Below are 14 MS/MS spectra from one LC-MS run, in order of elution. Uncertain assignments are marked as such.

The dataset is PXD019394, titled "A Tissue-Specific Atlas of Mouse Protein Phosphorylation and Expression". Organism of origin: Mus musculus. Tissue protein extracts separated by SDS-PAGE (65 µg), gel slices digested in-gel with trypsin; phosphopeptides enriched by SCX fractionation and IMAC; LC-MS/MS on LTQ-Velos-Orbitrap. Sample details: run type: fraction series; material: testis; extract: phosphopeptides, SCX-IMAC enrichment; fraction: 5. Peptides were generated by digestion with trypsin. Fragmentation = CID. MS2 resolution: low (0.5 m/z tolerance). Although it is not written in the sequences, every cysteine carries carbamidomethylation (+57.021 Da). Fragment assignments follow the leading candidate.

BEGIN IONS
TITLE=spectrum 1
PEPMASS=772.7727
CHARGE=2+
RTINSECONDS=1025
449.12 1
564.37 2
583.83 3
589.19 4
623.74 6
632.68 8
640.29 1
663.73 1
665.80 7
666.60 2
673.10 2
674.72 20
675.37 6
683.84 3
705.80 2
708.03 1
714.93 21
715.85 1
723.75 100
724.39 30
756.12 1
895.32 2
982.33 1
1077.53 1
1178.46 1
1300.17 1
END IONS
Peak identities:
  632.68 y11^2+
  583.83 y11-H3PO4^2+
  623.74 y11-H2O^2+
  723.75 prec-H3PO4^2+
Candidate: S[Phospho]LS[Phospho]DSESDDSKSK, 0.50 or S[Phospho]LSDS[Phospho]ESDDSKSK, 0.30 or S[Phospho]LSDSES[Phospho]DDSKSK, 0.05 or SLS[Phospho]DS[Phospho]ESDDSKSK, 0.05
Localization is not certain.
Precursor neutral mass: 1543.531 Da

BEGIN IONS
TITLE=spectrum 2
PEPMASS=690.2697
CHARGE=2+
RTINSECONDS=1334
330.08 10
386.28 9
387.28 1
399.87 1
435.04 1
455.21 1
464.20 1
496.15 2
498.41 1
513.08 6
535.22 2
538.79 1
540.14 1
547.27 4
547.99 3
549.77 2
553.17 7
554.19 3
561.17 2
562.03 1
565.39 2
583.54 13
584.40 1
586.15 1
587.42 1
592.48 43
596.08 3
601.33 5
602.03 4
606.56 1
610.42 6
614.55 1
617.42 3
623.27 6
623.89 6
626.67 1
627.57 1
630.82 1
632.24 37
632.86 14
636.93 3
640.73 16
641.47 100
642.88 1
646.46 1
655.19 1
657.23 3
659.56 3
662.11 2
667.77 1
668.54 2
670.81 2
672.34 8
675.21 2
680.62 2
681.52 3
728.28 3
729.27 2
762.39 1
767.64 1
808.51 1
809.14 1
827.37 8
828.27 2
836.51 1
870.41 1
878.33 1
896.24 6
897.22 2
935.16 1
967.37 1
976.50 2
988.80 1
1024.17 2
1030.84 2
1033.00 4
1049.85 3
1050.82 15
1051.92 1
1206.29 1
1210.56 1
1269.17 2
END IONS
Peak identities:
  386.28 y4
  553.17 y5 +S[Phospho]
  728.28 b6
  827.37 b7 +V
  535.22 y5-H2O
  547.27 y10-H3PO4^2+
  896.24 b8-H3PO4
  641.47 prec-H3PO4^2+
  681.52 prec-H2O^2+
  387.28 y4 isotope
  828.27 b7 isotope
  897.22 b8-H3PO4 isotope
Candidate: TSS[Phospho]SERVS[Phospho]PGGR, 0.55
Precursor neutral mass: 1378.525 Da

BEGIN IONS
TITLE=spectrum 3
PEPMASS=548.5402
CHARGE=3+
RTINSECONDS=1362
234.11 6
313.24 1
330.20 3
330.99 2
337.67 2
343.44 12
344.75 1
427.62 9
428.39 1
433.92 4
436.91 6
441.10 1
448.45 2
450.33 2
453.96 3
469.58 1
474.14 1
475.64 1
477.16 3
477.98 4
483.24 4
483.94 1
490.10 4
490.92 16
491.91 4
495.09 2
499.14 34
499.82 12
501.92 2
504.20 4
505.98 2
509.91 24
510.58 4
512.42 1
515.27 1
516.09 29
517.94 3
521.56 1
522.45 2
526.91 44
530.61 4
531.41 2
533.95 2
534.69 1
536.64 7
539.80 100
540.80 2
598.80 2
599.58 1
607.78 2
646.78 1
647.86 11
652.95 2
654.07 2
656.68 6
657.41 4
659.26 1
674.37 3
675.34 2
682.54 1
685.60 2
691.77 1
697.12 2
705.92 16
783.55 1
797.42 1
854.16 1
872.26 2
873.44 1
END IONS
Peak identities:
  234.11 y2 +SK
  674.37 y6
  536.64 y10^2+
  330.20 b5^2+
  598.80 b10^2+
  705.92 b12^2+ +VD
  499.82 b13^3+ +S
  872.26 b8-H3PO4
  436.91 b8-H3PO4^2+
  656.68 b12-H3PO4^2+
  516.09 prec-H3PO4^3+
  873.44 b8-H3PO4 isotope
Candidate: [Gln->pyro-Glu]-QRS[Phospho]HSGSS[Phospho]PEVDSK, 0.35 or [Gln->pyro-Glu]-QRSHS[Phospho]GSS[Phospho]PEVDSK, 0.30 or [Gln->pyro-Glu]-QRS[Phospho]HSGS[Phospho]SPEVDSK, 0.15 or [Gln->pyro-Glu]-QRSHS[Phospho]GS[Phospho]SPEVDSK, 0.10
Localization is not certain.
Precursor neutral mass: 1642.599 Da

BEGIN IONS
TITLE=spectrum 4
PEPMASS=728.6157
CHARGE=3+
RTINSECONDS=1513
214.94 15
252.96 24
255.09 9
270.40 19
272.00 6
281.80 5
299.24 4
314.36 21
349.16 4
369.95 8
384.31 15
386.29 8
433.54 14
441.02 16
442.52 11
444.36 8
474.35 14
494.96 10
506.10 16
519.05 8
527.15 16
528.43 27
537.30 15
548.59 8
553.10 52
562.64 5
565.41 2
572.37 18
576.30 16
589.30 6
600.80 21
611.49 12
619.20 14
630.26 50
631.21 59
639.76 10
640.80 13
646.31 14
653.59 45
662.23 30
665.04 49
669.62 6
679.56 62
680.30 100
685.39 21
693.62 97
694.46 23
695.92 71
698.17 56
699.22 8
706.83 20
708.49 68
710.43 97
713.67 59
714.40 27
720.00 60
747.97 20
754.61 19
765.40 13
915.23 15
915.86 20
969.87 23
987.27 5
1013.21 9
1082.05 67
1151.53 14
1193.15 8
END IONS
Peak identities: none
Candidate: no reliable match
Precursor neutral mass: 2182.825 Da

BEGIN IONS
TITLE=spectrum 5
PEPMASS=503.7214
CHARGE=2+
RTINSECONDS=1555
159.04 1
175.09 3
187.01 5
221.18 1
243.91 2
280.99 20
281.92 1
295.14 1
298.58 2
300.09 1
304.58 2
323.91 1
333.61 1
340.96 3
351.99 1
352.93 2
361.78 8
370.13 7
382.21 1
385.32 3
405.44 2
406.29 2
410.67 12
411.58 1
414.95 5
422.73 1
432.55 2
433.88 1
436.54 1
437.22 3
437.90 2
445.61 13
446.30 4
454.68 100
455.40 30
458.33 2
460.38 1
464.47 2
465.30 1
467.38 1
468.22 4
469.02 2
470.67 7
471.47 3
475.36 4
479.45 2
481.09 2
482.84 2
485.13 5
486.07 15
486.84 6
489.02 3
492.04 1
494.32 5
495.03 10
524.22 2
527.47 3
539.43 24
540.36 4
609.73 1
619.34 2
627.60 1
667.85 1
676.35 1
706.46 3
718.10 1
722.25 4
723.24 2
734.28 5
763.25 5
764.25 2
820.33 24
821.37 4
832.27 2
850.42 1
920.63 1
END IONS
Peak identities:
  175.09 y1 +R
  385.32 y3 +PI
  539.43 y5 +PG
  706.46 y6 +S[Phospho]
  763.25 y7 +G
  820.33 y8 +G
  410.67 y8^2+
  475.36 y9^2+ +E
  187.01 b2 +GE
  468.22 b5 +GGS[Phospho]
  832.27 b9
  722.25 y8-H3PO4
  361.78 y8-H3PO4^2+
  370.13 b5-H3PO4
  524.22 b7-H3PO4
  734.28 b9-H3PO4
  454.68 prec-H3PO4^2+
  495.03 prec-H2O^2+
  540.36 y5 isotope
  723.24 y8-H3PO4 isotope
  764.25 y7 isotope
  821.37 y8 isotope
Candidate: GEGGS[Phospho]PGPIR, 0.98
Mods: phosphorylation on S5; Elemental formula: C38H64N13O17P; Precursor neutral mass: 1005.428 Da; Residues the ladder does not order: P6-G7, P8-I9

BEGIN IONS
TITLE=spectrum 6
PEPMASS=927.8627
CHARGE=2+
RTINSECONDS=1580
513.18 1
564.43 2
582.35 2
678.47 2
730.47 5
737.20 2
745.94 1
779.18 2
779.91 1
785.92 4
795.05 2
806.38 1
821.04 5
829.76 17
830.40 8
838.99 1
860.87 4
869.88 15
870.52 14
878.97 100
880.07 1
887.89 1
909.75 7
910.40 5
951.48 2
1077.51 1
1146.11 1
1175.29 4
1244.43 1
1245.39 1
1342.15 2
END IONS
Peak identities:
  951.48 y9
  1175.29 y11 +GS[Phospho]
  1077.51 y11-H3PO4
  1244.43 y12-H3PO4
  730.47 y14-H3PO4^2+
  795.05 y15-H3PO4^2+
  582.35 b6-H3PO4
  806.38 b8-H3PO4
  878.97 prec-H3PO4^2+
Candidate: APESKS[Phospho]GS[Phospho]GSESELSSR, 0.70 or APES[Phospho]KSGS[Phospho]GSESELSSR, 0.10
Localization is not certain.
Precursor neutral mass: 1853.711 Da

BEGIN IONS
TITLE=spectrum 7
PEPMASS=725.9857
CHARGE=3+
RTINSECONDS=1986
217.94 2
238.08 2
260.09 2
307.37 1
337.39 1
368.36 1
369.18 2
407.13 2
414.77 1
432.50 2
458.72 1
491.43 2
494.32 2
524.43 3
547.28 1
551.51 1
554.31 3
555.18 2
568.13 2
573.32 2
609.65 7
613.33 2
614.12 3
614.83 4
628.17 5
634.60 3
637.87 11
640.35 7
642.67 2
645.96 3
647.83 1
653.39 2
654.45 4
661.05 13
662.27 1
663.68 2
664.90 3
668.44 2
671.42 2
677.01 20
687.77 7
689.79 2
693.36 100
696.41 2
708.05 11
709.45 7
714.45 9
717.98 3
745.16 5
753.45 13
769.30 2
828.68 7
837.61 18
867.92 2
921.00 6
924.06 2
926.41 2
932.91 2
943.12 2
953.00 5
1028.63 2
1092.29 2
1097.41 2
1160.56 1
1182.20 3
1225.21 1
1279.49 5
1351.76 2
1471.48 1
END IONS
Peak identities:
  491.43 y8^2+
  1279.49 y11 +AVQ
  640.35 y11^2+
  753.45 y13^2+ +PE
  837.61 y15^2+ +PA
  921.00 y16^2+ +S[Phospho]
  1351.76 b12
  238.08 b3-H3PO4
  573.32 b6-H3PO4
  1097.41 b11-H3PO4
  637.87 y18-H3PO4^3+ or y17^3+
  693.36 prec-H3PO4^3+
Candidate: S[Phospho]PAS[Phospho]PAPEAVQRPEPTEPR, 0.85
Mods: phosphorylation on S1 and phosphorylation on S4; Elemental formula: C86H140N26O36P2; Precursor neutral mass: 2174.935 Da; Residues the ladder does not order: S1-A3, P5-A6, P7-E8, A9-Q11, P13-R19

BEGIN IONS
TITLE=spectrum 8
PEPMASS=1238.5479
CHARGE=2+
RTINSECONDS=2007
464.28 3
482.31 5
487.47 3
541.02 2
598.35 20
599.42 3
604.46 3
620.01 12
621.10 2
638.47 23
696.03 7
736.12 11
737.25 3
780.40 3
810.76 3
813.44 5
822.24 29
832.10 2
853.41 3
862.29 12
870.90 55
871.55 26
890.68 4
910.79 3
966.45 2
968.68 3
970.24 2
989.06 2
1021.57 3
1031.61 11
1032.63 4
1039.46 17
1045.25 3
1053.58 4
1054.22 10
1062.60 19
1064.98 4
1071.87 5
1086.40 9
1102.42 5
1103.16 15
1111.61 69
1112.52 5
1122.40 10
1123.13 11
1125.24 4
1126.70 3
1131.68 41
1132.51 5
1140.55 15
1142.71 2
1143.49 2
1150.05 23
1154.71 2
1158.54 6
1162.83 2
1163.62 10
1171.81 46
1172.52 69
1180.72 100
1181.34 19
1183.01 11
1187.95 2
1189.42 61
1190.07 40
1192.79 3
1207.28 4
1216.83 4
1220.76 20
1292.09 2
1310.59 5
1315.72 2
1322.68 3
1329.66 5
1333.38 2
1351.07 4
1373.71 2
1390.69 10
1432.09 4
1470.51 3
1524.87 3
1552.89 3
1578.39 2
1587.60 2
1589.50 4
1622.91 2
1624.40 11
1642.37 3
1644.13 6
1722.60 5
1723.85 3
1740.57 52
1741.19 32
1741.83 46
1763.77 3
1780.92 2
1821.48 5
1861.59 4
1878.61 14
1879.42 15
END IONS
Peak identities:
  598.35 y5
  1039.46 y9
  1126.70 y10 +S
  1390.69 y12 +PS[Phospho]
  1740.57 y16
  870.90 y16^2+
  1111.61 y21^2+
  736.12 b7
  1086.40 b11
  1878.61 b18
  1021.57 y9-H2O
  1722.60 y16-H2O
  1723.85 y16-NH3
  1062.60 y21-H3PO4^2+
  1861.59 b18-NH3
  862.29 a9
  638.47 y11-H2O^2+ or b7-H3PO4
  822.24 y15^2+ or y16-H3PO4^2+
  1189.42 prec-H3PO4^2+
  599.42 y5 isotope
  737.25 b7 isotope
  1879.42 b18 isotope
Candidate: SS[Phospho]PPATDPGPVPS[Phospho]SPSQEPPTKR, 0.30 or S[Phospho]SPPATDPGPVPS[Phospho]SPSQEPPTKR, 0.25 or SS[Phospho]PPATDPGPVPSS[Phospho]PSQEPPTKR, 0.20 or S[Phospho]SPPATDPGPVPSS[Phospho]PSQEPPTKR, 0.20
Localization is not certain.
Precursor neutral mass: 2475.081 Da

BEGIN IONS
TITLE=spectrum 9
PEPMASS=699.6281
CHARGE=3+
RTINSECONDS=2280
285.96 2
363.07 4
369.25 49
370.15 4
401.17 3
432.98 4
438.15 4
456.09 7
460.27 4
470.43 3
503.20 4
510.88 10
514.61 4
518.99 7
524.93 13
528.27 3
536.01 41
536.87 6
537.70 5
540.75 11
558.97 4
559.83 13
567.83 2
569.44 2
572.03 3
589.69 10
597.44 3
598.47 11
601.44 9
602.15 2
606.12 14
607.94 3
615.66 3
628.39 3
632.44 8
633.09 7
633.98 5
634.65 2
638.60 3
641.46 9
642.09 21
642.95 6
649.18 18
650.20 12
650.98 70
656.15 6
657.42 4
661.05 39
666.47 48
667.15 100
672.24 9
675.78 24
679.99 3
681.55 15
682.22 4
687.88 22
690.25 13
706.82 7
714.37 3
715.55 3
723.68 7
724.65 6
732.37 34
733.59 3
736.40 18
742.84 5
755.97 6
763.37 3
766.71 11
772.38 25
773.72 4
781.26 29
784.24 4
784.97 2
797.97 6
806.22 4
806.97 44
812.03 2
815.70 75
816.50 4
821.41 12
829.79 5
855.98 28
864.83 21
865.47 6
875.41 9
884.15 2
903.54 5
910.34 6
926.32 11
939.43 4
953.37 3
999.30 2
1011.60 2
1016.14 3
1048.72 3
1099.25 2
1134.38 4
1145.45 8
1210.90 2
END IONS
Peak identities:
  369.25 y3 +PPR
  536.01 y4 +S[Phospho]
  649.18 y5 +L
  736.40 y6 +S
  598.47 y10^2+
  763.37 y12^2+ +S[Phospho]Y
  806.97 y13^2+ +S
  1145.45 b9
  681.55 b11^2+ +SE
  781.26 b13^2+ +SL
  438.15 y4-H3PO4
  1134.38 b10-H3PO4
  567.83 b10-H3PO4^2+
  672.24 b11-H2O^2+
  675.78 b12-H3PO4^2+
  732.37 b13-H3PO4^2+
  772.38 b13-H2O^2+
  815.70 b14-H3PO4^2+
  855.98 b14-H2O^2+
  864.83 b14^2+ or b15-H3PO4^2+
  667.15 prec-H3PO4^3+
  536.87 y4 isotope
Candidate: RLSQSS[Phospho]YQDSESLS[Phospho]PPR, 0.70 or RLS[Phospho]QSSYQDSESLS[Phospho]PPR, 0.10 or RLSQSSYQDS[Phospho]ESLS[Phospho]PPR, 0.10 or RLSQS[Phospho]SYQDSESLS[Phospho]PPR, 0.10
Localization is not certain.
Precursor neutral mass: 2095.862 Da

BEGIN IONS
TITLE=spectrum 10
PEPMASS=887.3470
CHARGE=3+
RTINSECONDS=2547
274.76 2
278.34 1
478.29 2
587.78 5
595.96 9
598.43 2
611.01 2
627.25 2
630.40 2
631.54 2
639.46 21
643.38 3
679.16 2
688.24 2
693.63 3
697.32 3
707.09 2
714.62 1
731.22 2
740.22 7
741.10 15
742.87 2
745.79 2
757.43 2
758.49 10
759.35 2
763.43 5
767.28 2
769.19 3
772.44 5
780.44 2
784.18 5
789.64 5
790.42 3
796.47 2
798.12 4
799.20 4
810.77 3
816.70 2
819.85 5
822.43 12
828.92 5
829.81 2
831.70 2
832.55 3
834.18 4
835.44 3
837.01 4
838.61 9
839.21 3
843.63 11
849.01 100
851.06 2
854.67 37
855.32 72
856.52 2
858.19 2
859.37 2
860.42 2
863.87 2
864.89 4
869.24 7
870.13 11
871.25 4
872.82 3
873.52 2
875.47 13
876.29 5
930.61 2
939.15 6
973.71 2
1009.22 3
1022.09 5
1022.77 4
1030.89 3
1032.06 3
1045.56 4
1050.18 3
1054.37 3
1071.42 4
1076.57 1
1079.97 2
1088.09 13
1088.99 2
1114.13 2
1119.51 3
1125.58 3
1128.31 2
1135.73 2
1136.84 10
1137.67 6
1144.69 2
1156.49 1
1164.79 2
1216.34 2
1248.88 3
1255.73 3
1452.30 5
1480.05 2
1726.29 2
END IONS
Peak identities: none
Candidate: no peptide assigned
Precursor neutral mass: 2659.019 Da

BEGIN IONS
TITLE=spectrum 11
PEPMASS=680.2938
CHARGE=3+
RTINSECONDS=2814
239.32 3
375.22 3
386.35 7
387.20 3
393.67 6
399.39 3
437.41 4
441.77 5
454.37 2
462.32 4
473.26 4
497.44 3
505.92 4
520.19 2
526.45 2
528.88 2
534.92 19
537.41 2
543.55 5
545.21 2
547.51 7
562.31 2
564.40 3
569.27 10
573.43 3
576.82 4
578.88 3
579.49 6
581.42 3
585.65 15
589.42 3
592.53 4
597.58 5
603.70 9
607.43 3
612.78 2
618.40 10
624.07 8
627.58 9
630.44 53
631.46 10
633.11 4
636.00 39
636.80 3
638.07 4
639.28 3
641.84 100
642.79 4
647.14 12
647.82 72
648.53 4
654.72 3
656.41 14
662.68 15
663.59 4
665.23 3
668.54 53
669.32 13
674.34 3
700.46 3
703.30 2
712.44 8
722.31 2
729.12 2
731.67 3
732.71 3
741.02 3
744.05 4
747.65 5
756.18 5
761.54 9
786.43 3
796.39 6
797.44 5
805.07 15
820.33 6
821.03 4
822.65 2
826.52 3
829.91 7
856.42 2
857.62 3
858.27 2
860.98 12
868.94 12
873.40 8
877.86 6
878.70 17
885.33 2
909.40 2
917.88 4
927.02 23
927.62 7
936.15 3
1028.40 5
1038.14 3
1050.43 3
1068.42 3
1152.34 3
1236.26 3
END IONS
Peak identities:
  375.22 y3 +LSR
  462.32 y4 +S
  630.44 y6 +PA
  668.54 y12^2+
  761.54 y14^2+ +GK
  805.07 y15^2+ +S
  878.70 y16^2+ +F
  927.02 y17^2+ +P
  703.30 b6
  712.44 y14-H3PO4^2+
  656.41 b12-H3PO4^2+
  534.92 y10^2+ or b9^2+
  569.27 y11-H3PO4^2+ or b10-H2O^2+
  618.40 y11^2+ or y17^3+
  873.40 b8-H3PO4 or y9-H3PO4
  647.82 prec-H3PO4^3+
  631.46 y6 isotope
Candidate: WPFSGKTS[Phospho]PSSS[Phospho]PASLSR, 0.85 or WPFSGKTS[Phospho]PSS[Phospho]SPASLSR, 0.05
Localization is not certain.
Mods: phosphorylation on S8 and phosphorylation on S12; Elemental formula: C83H129N23O33P2; Precursor neutral mass: 2037.860 Da; Residues the ladder does not order: G5-K6, T7-S12, P13-A14, L16-R18

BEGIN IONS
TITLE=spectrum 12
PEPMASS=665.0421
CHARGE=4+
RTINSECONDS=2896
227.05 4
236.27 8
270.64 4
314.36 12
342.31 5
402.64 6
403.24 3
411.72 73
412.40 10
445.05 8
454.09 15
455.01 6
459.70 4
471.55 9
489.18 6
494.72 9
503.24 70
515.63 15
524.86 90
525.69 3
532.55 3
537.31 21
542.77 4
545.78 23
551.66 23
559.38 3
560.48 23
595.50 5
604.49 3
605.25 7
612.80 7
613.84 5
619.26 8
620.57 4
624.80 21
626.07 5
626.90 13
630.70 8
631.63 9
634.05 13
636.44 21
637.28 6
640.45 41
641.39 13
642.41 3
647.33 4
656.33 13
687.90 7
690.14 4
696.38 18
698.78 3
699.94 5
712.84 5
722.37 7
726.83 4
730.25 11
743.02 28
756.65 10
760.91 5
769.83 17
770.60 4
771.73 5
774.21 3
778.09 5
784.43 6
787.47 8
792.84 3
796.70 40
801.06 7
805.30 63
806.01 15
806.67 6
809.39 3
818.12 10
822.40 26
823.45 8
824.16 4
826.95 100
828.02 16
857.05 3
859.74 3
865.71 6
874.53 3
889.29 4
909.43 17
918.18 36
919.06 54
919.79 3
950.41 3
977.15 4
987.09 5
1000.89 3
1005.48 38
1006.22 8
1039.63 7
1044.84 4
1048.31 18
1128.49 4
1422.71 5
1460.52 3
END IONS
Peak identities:
  236.27 y5^2+
  822.40 y8 +PSS[Phospho]
  411.72 y8^2+
  1048.31 y10 +PE
  524.86 y10^2+
  560.48 y11^2+ +A
  634.05 y12^2+ +F
  743.02 y14^2+ +SM
  826.95 y16^2+ +PA
  722.37 b6
  809.39 b7 +S
  1005.48 b9 +PV
  630.70 b12^2+ +PAS
  696.38 b13^2+ +M
  270.64 y6-H3PO4^2+
  314.36 y7-H3PO4^2+
  950.41 y10-H3PO4
  624.80 y12-H2O^2+
  818.12 y16-H2O^2+
  977.15 y20-H3PO4^2+
  647.33 b13-H3PO4^2+
  756.65 b15-H3PO4^2+
  909.43 b17-H2O^2+
  918.18 b18-H3PO4^2+
  503.24 b9^2+ or b10-H3PO4^2+
  805.30 b15^2+ or b16-H3PO4^2+
  640.45 prec-H3PO4^4+
  823.45 y8 isotope
Candidate: SRS[Phospho]PVDSPVPASMFAPEPSS[Phospho]PGAAR, 0.55 or SRSPVDS[Phospho]PVPASMFAPEPSS[Phospho]PGAAR, 0.40
Localization is not certain.
Precursor neutral mass: 2656.139 Da

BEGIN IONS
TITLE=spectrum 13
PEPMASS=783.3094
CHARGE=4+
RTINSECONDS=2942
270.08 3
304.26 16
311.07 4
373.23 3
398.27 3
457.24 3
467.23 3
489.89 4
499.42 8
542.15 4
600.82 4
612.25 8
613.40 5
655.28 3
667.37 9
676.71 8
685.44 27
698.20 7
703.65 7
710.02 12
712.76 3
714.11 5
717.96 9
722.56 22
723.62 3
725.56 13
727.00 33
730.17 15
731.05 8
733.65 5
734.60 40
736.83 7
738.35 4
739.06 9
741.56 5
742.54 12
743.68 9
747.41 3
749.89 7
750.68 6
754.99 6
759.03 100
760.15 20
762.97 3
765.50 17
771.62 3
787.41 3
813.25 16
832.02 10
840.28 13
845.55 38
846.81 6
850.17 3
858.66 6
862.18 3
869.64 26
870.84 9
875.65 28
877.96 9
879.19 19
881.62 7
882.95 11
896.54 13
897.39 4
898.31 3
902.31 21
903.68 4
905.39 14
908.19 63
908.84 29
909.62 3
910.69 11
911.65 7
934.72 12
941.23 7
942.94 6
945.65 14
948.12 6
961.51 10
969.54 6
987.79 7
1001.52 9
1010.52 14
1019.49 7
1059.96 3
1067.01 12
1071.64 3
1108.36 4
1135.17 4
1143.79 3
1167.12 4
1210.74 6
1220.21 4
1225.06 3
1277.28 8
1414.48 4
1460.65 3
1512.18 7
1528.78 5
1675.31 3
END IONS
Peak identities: none
Candidate: not identified
Precursor neutral mass: 3129.208 Da

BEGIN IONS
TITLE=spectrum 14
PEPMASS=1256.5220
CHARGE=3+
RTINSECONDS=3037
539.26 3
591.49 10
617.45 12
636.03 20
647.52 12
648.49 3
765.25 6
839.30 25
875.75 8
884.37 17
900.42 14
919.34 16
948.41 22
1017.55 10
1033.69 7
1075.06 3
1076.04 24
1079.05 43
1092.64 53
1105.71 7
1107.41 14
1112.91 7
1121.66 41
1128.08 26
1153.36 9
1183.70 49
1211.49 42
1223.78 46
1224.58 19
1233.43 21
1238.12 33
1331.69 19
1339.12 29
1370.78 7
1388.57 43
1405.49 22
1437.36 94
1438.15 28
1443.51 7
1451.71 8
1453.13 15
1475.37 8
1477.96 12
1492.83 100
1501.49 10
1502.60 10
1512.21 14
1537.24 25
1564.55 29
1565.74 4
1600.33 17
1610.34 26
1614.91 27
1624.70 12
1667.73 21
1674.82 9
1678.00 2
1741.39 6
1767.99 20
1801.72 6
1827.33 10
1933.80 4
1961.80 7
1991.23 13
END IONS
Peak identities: none
Candidate: none found
Precursor neutral mass: 3766.544 Da